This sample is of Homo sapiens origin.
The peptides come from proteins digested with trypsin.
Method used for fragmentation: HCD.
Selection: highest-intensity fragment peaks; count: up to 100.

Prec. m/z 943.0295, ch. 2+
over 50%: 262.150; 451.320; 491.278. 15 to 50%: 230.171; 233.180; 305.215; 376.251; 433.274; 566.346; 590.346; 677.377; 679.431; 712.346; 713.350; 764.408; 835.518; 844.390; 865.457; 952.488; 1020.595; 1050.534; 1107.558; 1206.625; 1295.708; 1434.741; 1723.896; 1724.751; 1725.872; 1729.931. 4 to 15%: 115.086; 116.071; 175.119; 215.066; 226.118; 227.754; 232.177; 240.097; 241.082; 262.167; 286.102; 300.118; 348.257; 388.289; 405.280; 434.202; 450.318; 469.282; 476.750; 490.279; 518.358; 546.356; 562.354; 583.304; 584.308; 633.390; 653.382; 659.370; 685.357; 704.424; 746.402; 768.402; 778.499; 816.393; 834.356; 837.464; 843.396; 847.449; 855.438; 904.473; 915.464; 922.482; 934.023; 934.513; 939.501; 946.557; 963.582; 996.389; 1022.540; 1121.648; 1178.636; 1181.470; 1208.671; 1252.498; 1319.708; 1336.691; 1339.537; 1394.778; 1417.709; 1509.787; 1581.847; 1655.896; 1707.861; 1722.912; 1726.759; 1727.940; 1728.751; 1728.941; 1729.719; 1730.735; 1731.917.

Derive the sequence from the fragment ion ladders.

The neutral mass is 1884.044 Da for the 2+ precursor at m/z 943.0295.

Reading from the C-terminal end, the y series starts at water plus a proton (19.018):
y1 451.320: +432.302 = K(+304.21)
y2 566.346: +115.026 = D
y3 679.431: +113.085 = L/I
y4 778.499: +99.068 = V
y5 835.518: +57.019 = G
y6 963.582: +128.064 = Q
y7 1020.595: +57.013 = G
y8 1121.648: +101.053 = T
y9 1208.671: +87.023 = S
y10 1295.708: +87.037 = S
y11 1394.778: +99.070 = V
Delta (MH+ - last y): 490.27 = a gap (could be W, or A + D, or E + G, after taking off the terminal +304.21, in either order)

b series, read from the N-terminus, starting from a proton (1.007):
b1 376.251: +375.244 = A with the terminal +304.21
b2 491.278: +115.027 = D
b3 590.346: +99.068 = V
b4 677.377: +87.031 = S
b5 764.408: +87.031 = S
b6 865.457: +101.049 = T
b7 922.482: +57.025 = G
b8 1050.534: +128.052 = Q
b9 1107.558: +57.024 = G
b10 1206.625: +99.067 = V
b11 1319.708: +113.083 = L/I
b12 1434.741: +115.033 = D
From the last b ion to the whole peptide (MH+, less water): 432.30 = K(+304.21)

[TMTpro]-ADVSSTGQGVIDK[TMTpro], calculated mass 1884.045 Da, is the peptide that was matched. These steps cannot tell L from I.

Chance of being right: 0.99
Fragment ions: {"y1": 451.320, "b2": 491.278, "y2": 566.346, "y3": 679.431, "b3": 590.346, "intact tag": 305.215, "y5": 835.518, "b10": 1206.625, "b9": 1107.558, "b8": 1050.534, "b4": 677.377, "b1": 376.251, "y7": 1020.595, "b5": 764.408, "b12": 1434.741, "y10": 1295.708, "b6": 865.457, "y11": 1394.778, "y9": 1208.671, "b11": 1319.708, "y8": 1121.648, "b5-H2O": 746.402, "y4": 778.499, "parent-H2O^2": 934.023, "parent-NH3^2": 934.513, "b7": 922.482, "b6-H2O": 847.449, "a10": 1178.636, "a1": 348.257, "a8": 1022.540, "y6-NH3": 946.557, "y6": 963.582, "b7-H2O": 904.473, "a3": 562.354, "b4-H2O": 659.370, "b12-NH3": 1417.709, "a6": 837.464}